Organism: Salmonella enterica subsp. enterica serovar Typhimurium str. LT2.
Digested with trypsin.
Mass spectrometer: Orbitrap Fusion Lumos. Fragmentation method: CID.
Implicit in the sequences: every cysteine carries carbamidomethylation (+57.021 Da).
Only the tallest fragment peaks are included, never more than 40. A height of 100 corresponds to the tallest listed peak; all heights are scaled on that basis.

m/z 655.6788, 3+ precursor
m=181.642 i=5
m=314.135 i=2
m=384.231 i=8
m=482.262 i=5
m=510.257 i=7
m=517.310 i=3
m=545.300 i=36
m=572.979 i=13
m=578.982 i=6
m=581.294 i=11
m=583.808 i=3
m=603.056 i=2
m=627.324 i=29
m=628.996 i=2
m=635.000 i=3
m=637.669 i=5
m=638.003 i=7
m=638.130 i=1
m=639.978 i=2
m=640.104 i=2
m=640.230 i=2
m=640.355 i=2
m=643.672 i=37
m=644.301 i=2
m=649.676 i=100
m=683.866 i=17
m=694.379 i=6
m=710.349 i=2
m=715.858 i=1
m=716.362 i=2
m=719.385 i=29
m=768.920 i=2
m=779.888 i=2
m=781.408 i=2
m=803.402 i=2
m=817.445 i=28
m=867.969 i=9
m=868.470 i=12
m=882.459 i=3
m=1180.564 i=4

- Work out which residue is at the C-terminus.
  R, arginine.

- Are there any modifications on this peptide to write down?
  No modification to report.

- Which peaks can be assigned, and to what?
  m/z 517.310: y4
m/z 384.231: y6++ +LH
m/z 583.808: y9++ +FHD
m/z 627.324: y10++ +S
m/z 683.866: y11++ +L
m/z 719.385: y12++ +A
m/z 768.920: y13++ +V
m/z 817.445: y14++ +P
m/z 545.300: y14+++
m/z 867.969: y15++ +T
m/z 578.982: y15+++
m/z 314.135: b3-H2O
m/z 510.257: b5-H2O
m/z 581.294: b6-H2O
m/z 694.379: b7-H2O
m/z 781.408: b8-H2O
m/z 1180.564: b11-H2O
m/z 715.858: b13-H2O++
m/z 779.888: b14-H2O++
m/z 649.676: parent-H2O+++
m/z 716.362: b13-H2O++ isotope
m/z 868.470: y15++ isotope

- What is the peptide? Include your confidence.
  #1 ETTPVALSFHDLHQLTR	very high